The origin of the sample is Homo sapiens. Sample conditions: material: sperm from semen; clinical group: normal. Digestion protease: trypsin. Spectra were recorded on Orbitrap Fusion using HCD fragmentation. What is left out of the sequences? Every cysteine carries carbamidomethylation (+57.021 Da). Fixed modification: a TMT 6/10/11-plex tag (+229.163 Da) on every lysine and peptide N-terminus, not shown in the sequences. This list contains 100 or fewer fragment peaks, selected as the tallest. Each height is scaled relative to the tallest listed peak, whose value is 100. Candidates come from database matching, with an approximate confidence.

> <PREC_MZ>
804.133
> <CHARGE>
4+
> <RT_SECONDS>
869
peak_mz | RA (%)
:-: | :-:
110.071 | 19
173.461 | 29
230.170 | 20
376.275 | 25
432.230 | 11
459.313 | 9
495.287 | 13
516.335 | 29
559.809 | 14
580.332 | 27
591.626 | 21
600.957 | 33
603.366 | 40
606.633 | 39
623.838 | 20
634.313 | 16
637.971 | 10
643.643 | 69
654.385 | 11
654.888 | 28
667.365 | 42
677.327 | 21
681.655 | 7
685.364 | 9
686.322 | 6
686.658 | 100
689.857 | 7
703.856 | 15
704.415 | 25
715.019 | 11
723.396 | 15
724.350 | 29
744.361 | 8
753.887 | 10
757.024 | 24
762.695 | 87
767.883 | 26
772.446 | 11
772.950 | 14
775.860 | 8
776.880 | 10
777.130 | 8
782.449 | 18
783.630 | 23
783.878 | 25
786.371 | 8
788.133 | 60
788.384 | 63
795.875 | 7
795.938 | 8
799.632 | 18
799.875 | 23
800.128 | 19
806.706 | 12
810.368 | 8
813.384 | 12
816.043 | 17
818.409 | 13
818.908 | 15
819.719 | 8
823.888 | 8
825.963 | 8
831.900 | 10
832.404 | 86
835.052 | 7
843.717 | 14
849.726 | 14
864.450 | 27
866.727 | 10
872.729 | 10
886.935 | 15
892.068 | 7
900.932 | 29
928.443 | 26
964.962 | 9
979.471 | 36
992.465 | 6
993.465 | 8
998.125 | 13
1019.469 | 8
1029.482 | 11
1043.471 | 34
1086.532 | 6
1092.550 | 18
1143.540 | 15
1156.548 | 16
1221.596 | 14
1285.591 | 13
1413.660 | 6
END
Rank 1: SDKAEEQCQEHQELDCTSGM[+15.9949]K (0.99)
Mods: oxidation on M20
Molecular formula: C121[13C]12H216N33[15N]3O49S3
Calculated mass: 3212.4993 Da
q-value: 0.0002
Protein: A-kinase anchor protein 4 (AKAP4, Q5JQC9)
Protein's organism: Homo sapiens
Stretches of unproven order: S1-D2, K3-E5, G19-M20
What each peak is:
686.66: b13^3+
762.70: b15^3+
832.40: b10^2+
643.64: b12^3+
788.38: prec-CH4SO^4+ M+1
788.13: prec-CH4SO^4+
667.37: y4
603.37: y4-CH4SO
979.47: y7-CH4SO
1043.47: y7
600.96: b11^3+
900.93: b11^2+
516.34: y3-CH4SO
724.35: b14^3+
580.33: y3
864.45: y6-CH4SO
928.44: y6
767.88: b9^2+
704.42: y5-CH4SO
376.28: y1
799.88: prec-NH3^4+
230.17: tag ion
623.84: b7^2+
800.13: prec-NH3^4+ M+1
110.07: Imm-H
1092.55: y8-CH4SO
799.63: prec-H2O^4+
816.04: b16^3+
1156.55: y8
1143.54: b15^2+
703.86: b8^2+
849.73: b17^3+
1221.60: y9-CH4SO
559.81: b6^2+
1285.59: y9
495.29: b5^2+
432.23: b2
1029.48: b13^2+
964.96: b12^2+
459.31: y2-CH4SO
823.89: b10-NH3^2+
775.86: y11^2+
1413.66: y10